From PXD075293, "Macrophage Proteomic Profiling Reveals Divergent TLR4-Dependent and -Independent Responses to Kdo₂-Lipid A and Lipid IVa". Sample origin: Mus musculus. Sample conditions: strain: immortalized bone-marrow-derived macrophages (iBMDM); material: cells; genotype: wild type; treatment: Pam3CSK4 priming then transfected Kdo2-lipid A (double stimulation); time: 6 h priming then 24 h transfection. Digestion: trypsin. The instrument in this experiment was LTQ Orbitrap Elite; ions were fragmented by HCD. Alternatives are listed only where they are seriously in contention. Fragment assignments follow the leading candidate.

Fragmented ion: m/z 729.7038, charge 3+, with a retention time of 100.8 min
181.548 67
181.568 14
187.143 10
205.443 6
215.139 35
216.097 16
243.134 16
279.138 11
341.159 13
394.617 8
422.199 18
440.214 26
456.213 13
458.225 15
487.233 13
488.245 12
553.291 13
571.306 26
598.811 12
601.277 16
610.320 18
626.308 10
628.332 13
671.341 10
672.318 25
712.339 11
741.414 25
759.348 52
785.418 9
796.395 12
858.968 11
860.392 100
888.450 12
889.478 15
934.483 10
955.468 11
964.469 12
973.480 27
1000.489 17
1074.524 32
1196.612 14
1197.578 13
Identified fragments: 215.14 a2 | 216.10 int(SQ) | 243.13 b2 | 279.14 y2 | 440.21 b4-H2O | 458.23 b4 | 487.23 y4 | 553.29 b5-H2O | 571.31 b5 | 601.28 y5 | 610.32 b6-H2O | 628.33 b6 | 672.32 y6 | 741.41 b7 | 759.35 y7 | 796.40 y8-CH4SO | 860.39 y8 | 955.47 y9-H2O | 964.47 y19-NH3²⁺ | 973.48 y9 | 1000.49 b10 | 1074.52 y10 | 1196.61 b12-H2O
Assignment: EISQLGISGDITLTSANHAM[Oxidation]I
P(correct): 99%
Mods: oxidation on M20
Formula: C92H155N25O34S
Theoretical neutral mass: 2186.0889 Da
Precursor error: +0.3 ppm
Bonds covered: 14 of 20
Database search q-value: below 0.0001
Species: Mus musculus
Precursor neutral mass: 2186.090 Da
Stretches of unproven order: E1-I2, S3-Q4, S8-D10, H18-A19, M20-I21